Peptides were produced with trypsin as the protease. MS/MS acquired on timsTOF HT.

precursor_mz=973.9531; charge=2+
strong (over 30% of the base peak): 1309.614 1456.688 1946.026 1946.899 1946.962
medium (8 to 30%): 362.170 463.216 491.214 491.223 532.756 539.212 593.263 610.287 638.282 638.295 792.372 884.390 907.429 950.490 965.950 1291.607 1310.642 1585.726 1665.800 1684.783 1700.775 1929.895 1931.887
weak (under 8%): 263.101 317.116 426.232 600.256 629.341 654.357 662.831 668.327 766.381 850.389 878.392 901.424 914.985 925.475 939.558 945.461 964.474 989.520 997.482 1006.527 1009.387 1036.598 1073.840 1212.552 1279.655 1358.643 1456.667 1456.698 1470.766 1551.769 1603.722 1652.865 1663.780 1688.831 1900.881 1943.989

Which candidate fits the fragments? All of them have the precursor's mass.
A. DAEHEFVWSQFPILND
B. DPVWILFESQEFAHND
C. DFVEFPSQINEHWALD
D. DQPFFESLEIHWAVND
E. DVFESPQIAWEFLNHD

Chosen: C (DFVEFPSQINEHWALD). Matched b and y fragment ions: 1 for A, 1 for B, 13 for C, 1 for D and 5 for E.

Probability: 99%
Peak annotations: y_7+ at 884.390 | y_8+ at 997.482 | y_10+ at 1212.552 | y_11+ at 1309.614 | y_12+ at 1456.688 | y_13+ at 1585.726 | y_14+ at 1684.783 | b_2+ at 263.101 | b_3+ at 362.170 | b_4+ at 491.214 | b_5+ at 638.282 | b_14+ at 1700.775 | b_15++ at 907.429 | y_11-H2O+ at 1291.607 | a_4+ at 463.216 | a_5+ at 610.287 | parent+ at 1946.899 | internal-PSQI at 426.232